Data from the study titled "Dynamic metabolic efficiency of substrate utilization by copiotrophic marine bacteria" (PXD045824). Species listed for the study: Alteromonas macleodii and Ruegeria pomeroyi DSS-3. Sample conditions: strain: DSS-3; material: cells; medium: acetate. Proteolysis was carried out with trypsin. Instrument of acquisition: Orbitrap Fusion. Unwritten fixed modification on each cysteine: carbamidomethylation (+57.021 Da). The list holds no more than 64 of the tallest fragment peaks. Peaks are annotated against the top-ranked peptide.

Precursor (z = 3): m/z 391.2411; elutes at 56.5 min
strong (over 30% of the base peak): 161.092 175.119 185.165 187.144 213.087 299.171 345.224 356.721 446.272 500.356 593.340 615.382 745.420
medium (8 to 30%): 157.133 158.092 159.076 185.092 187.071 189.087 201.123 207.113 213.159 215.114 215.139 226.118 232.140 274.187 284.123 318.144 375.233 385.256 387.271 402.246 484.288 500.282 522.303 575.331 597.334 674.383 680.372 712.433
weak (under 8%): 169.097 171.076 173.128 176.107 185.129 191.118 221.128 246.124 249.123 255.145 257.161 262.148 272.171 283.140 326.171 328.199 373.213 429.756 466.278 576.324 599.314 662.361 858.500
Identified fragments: [(674.383, "y6"), (745.420, "y7 +A"), (373.213, "y7 2+"), (858.500, "y8 +L"), (429.756, "y8 2+"), (213.159, "b2 +LV"), (185.165, "a2")]
Proposed peptide: LVTLAGNKLDK
ID confidence: good
Molecular formula: C52H94N14O16
Backbone bonds with an ion: 4 of 10
Source protein: DNA topoisomerase 1 (topA, Q5LNX4)
Location: 212-222
Species: Ruegeria pomeroyi
Measured neutral mass: 1170.701 Da
Likely also present: APDIIVR/2 at m/z 392.24, with b2 169.097, y1 175.119, y2 274.187, b3 284.123, y3 387.271, y4 500.356, y5 615.382, y6 712.433